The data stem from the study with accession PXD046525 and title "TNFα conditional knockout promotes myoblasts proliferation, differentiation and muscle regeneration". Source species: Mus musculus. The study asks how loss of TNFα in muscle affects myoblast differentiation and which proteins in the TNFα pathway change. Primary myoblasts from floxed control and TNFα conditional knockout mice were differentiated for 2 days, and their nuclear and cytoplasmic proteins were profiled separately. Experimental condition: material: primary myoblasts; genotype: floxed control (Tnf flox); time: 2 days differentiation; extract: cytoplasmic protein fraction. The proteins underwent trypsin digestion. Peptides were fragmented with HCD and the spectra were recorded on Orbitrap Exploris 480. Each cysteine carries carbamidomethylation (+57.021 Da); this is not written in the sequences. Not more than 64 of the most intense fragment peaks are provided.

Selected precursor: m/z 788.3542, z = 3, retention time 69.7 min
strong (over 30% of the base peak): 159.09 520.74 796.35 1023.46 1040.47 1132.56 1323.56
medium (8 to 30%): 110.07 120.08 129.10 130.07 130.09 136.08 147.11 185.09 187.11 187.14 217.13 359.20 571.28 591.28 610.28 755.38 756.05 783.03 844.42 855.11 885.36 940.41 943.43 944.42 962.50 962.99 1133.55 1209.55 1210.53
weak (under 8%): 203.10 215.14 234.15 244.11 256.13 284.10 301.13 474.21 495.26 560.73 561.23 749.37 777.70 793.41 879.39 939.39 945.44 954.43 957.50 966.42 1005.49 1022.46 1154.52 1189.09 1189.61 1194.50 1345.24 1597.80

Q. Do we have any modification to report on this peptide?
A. No, nothing to report.

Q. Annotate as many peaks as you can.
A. imm(H) (110.07); imm(F) (120.08); y(1)-H2O (129.10); y(1)-NH3 (130.09); y(1) (147.11); imm(W) (159.09); a(2) (187.14); b(2) (215.14); y(2) (234.15); internal-GW (244.11); internal-WN (301.13); y(4) (495.26); y(9)++ (520.74); y(5) (610.28); y(7) (796.35); b(8) (879.39); y(8) (943.43); b(9) (966.42); y(9)-H2O (1022.46); b(10) (1023.46); y(9) (1040.47); y(10) (1154.52); b(11) (1209.55); b(12) (1323.56)

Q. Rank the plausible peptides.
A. TISHPPDMSGWNPFGEDNFSK
Assignment confidence: 99%
Close rivals: none in contention